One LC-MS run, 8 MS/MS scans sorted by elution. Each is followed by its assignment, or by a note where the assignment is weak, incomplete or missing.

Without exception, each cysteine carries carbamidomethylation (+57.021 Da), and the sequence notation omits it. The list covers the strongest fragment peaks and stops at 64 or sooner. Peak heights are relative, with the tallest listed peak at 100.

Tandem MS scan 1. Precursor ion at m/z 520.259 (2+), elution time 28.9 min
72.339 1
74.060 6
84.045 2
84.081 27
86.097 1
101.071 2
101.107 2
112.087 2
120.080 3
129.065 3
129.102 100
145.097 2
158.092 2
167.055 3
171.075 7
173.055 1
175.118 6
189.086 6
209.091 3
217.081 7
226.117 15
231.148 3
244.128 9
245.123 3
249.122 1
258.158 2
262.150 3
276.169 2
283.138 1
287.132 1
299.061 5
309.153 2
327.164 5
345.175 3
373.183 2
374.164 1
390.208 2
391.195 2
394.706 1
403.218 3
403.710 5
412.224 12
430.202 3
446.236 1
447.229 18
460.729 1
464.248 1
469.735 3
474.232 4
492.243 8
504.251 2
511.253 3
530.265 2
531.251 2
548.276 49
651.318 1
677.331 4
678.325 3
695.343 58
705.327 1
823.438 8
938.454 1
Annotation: 175.12 -> y1, 262.15 -> y2, 390.21 -> y3, 447.23 -> y4, 548.28 -> y5, 695.34 -> y6, 823.44 -> y7, 412.22 -> y7++, 469.74 -> y8++, 217.08 -> b2, 345.18 -> b3, 492.24 -> b4, 158.09 -> y1-NH3, 245.12 -> y2-NH3, 373.18 -> y3-NH3, 430.20 -> y4-NH3, 530.27 -> y5-H2O, 531.25 -> y5-NH3, 677.33 -> y6-H2O, 403.22 -> y7-H2O++, 403.71 -> y7-NH3++, 460.73 -> y8-H2O++, 327.16 -> b3-H2O, 474.23 -> b4-H2O, 74.06 -> a1, 189.09 -> a2, 464.25 -> a4, 511.25 -> prec-H2O++, 244.13 -> int. DK, 249.12 -> int. FT, 276.17 -> int. KF, 287.13 -> int. TGQ, 374.16 -> int. TGQS, 391.20 -> int. DKF, 84.05 -> imm Q-NH3, 84.08 -> imm K-NH3, 101.07 -> imm Q, 101.11 -> imm K, 112.09 -> imm R-NH3, 120.08 -> imm F
Rank 1: TDKFTGQSR
Confidence: 99%
Calculated mass: 1038.5094 Da
Matched intensity: 64%

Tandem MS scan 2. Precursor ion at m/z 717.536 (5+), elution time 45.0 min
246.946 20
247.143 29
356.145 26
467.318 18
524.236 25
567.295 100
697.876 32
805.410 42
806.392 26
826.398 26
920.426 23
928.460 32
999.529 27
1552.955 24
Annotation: 567.30 -> y5, 805.41 -> y7, 920.43 -> y8, 247.14 -> b2
Rank 1: FVQALQHEHLTCAKPGCGGPM(+15.99)DVIDHTPHSAR isolated at M+1
Confidence: 35%
Also possible: FVQ(+0.98)ALQHEHLTCAKPGCGGPM(+15.99)DVIDHTPHSAR (10%); FVQALQ(+0.98)HEHLTCAKPGCGGPM(+15.99)DVIDHTPHSAR (10%)

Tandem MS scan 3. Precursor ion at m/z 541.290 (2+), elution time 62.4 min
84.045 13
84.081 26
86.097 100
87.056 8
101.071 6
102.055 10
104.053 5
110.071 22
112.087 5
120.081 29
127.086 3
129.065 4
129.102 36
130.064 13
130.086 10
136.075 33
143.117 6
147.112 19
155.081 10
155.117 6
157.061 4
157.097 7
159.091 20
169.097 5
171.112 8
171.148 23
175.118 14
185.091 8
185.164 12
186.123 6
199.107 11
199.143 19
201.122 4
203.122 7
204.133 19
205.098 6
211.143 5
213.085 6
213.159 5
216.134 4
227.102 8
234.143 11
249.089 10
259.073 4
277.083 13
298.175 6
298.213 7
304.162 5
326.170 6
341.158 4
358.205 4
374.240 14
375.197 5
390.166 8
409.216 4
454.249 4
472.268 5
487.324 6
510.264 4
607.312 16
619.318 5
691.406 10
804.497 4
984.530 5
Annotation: 147.11 -> y1, 204.13 -> y2, 374.24 -> y4, 487.32 -> y5, 691.41 -> y7, 804.50 -> y8, 277.08 -> b2, 390.17 -> b3, 129.10 -> y1-H2O, 130.09 -> y1-NH3, 186.12 -> y2-H2O, 213.09 -> b2-CH4SO, 259.07 -> b2-H2O, 326.17 -> b3-CH4SO, 249.09 -> a2, 375.20 -> int. GFIG, 84.05 -> imm E-H2O, 84.08 -> imm K-NH3, 86.10 -> imm L/I, 102.06 -> imm E, 104.05 -> imm M, 120.08 -> imm F
Rank 1: M(+15.99)ELGFIGLGK isolated at M+1
Confidence: 99%
Calculated mass: 1079.5685 Da
Matched intensity: 50%

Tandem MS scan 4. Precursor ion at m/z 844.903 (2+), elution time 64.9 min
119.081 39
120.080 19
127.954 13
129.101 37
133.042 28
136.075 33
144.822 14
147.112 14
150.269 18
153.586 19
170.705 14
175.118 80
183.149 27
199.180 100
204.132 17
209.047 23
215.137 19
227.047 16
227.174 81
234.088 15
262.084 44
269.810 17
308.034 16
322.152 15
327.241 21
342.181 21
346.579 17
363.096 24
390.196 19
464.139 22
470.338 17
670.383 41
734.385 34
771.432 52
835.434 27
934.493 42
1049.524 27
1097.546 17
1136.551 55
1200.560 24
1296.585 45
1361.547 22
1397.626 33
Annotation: 175.12 -> y1, 322.15 -> y2, 734.39 -> y6, 835.43 -> y7, 1200.56 -> y10, 227.17 -> b2, 670.38 -> y6-CH4SO, 771.43 -> y7-CH4SO, 934.49 -> y8-CH4SO, 1049.52 -> y9-CH4SO, 1136.55 -> y10-CH4SO, 1296.59 -> y11-CH4SO, 1397.63 -> y12-CH4SO, 199.18 -> a2, 363.10 -> int. CSD, 133.04 -> imm C(cam), 136.08 -> imm Y
Rank 1: LLTCSDYTGLEIM(+15.99)R isolated at M+1
Confidence: 80%

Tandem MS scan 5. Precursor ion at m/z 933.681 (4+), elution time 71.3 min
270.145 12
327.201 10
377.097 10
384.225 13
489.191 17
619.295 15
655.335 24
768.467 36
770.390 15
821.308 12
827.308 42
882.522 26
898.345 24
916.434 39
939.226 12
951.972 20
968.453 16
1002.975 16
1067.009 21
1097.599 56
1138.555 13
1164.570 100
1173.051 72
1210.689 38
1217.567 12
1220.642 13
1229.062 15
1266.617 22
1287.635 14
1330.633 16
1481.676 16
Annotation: 827.31 -> y7, 898.35 -> y8, 916.43 -> y17++, 951.97 -> y18++, 1067.01 -> y20++, 1173.05 -> y22++, 489.19 -> b5, 270.15 -> int. PAT, 327.20 -> int. NVL
Rank 1: SSDQAQPATWSVQPDETAPSRPNVLAVASSCTGCR isolated at M+1
Confidence: 55%

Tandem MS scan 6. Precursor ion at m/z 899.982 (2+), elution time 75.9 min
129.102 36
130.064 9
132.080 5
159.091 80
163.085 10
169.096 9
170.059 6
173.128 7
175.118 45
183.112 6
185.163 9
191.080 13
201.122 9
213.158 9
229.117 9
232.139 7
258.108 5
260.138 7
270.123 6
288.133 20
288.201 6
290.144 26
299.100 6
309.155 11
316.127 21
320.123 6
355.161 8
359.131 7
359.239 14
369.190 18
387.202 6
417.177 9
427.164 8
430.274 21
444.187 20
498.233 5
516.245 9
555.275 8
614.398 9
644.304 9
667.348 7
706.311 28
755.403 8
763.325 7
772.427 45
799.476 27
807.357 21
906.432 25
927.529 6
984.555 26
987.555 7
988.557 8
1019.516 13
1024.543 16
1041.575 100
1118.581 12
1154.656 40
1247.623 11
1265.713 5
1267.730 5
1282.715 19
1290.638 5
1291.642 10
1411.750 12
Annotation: 175.12 -> y1, 288.20 -> y2, 359.24 -> y3, 430.27 -> y4, 614.40 -> y6, 799.48 -> y8, 927.53 -> y9, 984.56 -> y10, 1041.58 -> y11, 1154.66 -> y12, 1282.72 -> y13, 1411.75 -> y14, 201.12 -> b2, 387.20 -> b3, 516.25 -> b4, 644.30 -> b5, 1024.54 -> y11-NH3, 183.11 -> b2-H2O, 369.19 -> b3-H2O, 498.23 -> b4-H2O, 173.13 -> a2, 258.11 -> int. EQ, 260.14 -> int. TW-CO, 270.12 -> int. TW-H2O, 288.13 -> int. TW, 316.13 -> int. WE, 417.18 -> int. TWE, 444.19 -> int. WEQ, 159.09 -> imm W
Rank 1: VTWEQIGGQGQAIAAIR isolated at M+1
Confidence: 99%
Calculated mass: 1796.9533 Da
Matched intensity: 58%

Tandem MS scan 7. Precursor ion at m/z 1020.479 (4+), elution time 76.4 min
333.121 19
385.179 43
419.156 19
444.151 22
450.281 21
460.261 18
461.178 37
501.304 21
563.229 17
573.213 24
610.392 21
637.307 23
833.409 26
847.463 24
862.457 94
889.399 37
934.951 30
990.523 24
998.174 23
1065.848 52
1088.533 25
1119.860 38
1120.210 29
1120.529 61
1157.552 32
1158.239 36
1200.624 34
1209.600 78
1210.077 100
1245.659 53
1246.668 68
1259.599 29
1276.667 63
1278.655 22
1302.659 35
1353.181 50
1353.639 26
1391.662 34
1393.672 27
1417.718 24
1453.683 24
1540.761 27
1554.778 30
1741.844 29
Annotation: 450.28 -> y3, 862.46 -> y6, 1276.67 -> y10, 1554.78 -> y12, 934.95 -> y14++, 1209.60 -> y19++, 461.18 -> b5, 444.15 -> b5-NH3, 333.12 -> int. SNM
Rank 1: GASNMFLYDSSAETGKPLTTHQWYDGTQKPWEFKR isolated at M+2
Confidence: 35%
Also possible: GASNMFLYDSSAETGKPLTTHQ(+0.98)WYDGTQKPWEFKR isolated at M+1 (20%)

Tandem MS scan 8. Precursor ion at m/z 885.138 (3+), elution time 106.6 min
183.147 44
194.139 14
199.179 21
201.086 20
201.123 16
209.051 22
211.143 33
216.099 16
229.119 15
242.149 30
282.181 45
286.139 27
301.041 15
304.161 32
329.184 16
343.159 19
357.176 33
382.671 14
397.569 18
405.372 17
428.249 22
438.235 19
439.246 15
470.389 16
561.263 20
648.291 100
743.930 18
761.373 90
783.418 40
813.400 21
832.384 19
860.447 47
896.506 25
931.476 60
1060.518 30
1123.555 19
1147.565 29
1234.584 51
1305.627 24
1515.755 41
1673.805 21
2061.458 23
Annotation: 304.16 -> y2, 561.26 -> y4, 648.29 -> y5, 761.37 -> y6, 860.45 -> y7, 931.48 -> y8, 1060.52 -> y9, 1147.57 -> y10, 1234.58 -> y11, 1305.63 -> y12, 1515.76 -> y14, 242.15 -> b3, 357.18 -> b4, 783.42 -> b8, 896.51 -> b9, 813.40 -> y15-H2O++, 438.24 -> b5-H2O, 183.15 -> int. PL-CO, 201.09 -> int. EA, 201.12 -> int. LS, 211.14 -> int. PL, 216.10 -> int. SQ, 229.12 -> int. LD, 282.18 -> int. PLA, 286.14 -> int. GLD, 428.25 -> int. VLSQ
Rank 1: AGLDVVDIILQPLASSEAVLSQEER isolated at M+1
Confidence: 99%
Calculated mass: 2651.4018 Da
Matched intensity: 76%

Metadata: Material from Nitrospira moscoviensis was analysed. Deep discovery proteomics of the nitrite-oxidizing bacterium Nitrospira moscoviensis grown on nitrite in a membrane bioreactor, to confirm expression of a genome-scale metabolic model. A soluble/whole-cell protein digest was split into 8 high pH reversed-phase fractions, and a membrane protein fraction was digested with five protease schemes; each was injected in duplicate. The sample: run type: fraction series; strain: M-1; genome: NZ_CP011801.1; material: cells; medium: NOB mineral salts medium with nitrite; setting: membrane bioreactor, steady state; extract: soluble protein fraction, high pH reversed-phase fractionated; fraction: high pH fraction 6. Enzyme used for proteolysis: trypsin. The instrument was Q Exactive.